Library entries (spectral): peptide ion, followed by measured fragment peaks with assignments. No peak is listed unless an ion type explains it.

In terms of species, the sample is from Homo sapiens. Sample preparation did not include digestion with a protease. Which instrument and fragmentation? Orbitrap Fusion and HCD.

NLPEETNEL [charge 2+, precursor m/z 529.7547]
84.044 17 imm E-H2O
86.096 100 imm L/I
87.055 8 a1
102.055 23 imm E
132.102 51 y1
199.108 16 int. PE-CO
200.139 100 a2
227.103 32 int. PE
228.134 45 b2
243.134 21 y2-H2O
244.093 9 int. NE
261.145 8 y2
356.145 32 int. PEE
457.194 11 int. PEET
476.235 7 y4
520.747 7 prec-H2O 2+
521.242 7 prec-NH3 2+
571.238 10 int. PEETN
583.273 13 b5
684.320 11 b6
700.279 32 int. PEETNE
798.362 14 b7
813.362 12 y7-H2O
814.348 17 y7-NH3
831.373 56 y7
910.380 11 b8-NH3
927.405 44 b8
Confidence: confident, 99%

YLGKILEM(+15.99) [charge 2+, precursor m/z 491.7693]
84.081 14 imm K-NH3
86.096 51 imm L/I
136.076 100 imm Y
166.053 17 y1
186.124 11 int. GK
199.180 5 int. IL-CO
227.175 6 int. IL
249.160 48 a2
277.085 8 y2-H2O
277.155 24 b2
295.096 5 y2
299.208 7 int. LGK
408.180 5 y3
412.292 9 int. LGKI
482.758 6 prec-H2O 2+
483.258 8 prec-NH3 2+
642.381 5 y6-CH4SO
688.436 5 b6
706.378 78 y6
817.480 6 b7
819.463 12 y7
Confidence: confident, 99%

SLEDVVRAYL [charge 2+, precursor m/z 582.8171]
84.044 21 imm E-H2O
86.096 55 imm L/I
102.055 14 imm E
132.101 13 y1
136.075 50 imm Y
173.128 100 a2
201.123 31 b2
295.165 14 y2
517.270 17 b9 2+
522.304 24 y4
621.371 37 y5
720.440 24 y6
799.435 14 b7
835.467 46 y7
870.466 24 b8
964.509 81 y8
Confidence: confident, 99%